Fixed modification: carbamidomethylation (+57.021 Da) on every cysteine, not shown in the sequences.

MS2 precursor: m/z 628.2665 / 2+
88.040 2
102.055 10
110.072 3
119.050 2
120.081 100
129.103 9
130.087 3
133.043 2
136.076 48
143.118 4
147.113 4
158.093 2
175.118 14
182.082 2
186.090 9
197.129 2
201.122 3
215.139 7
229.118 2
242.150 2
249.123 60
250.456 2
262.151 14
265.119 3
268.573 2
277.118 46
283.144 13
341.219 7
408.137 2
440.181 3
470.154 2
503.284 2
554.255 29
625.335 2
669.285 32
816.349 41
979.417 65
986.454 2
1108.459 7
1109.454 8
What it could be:
1. FEYFDYESR	very high
Calculated monoisotopic mass: 1254.5193 Da | Mass error: -0.7 ppm | Explained intensity: 84% | Species: Homo sapiens | Order not shown by the fragments: Y6-E7
Fragment assignments: 175.118 y1 | 262.151 y2 | 554.255 y4 | 669.285 y5 | 816.349 y6 | 979.417 y7 | 1108.459 y8 | 277.118 b2 | 440.181 b3 | 158.093 y1-NH3 | 249.123 a2 | 88.040 imm D | 102.055 imm E | 120.081 imm F | 136.076 imm Y | 1109.454 y8 isotope

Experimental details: The origin of the sample is Homo sapiens. Sample conditions: run type: fraction series; strain: Hep3B; material: cells; health: hepatocellular carcinoma; method: Q Exactive, data-dependent LC-MS/MS; fraction: fraction 24. The experiment used HCD for fragmentation.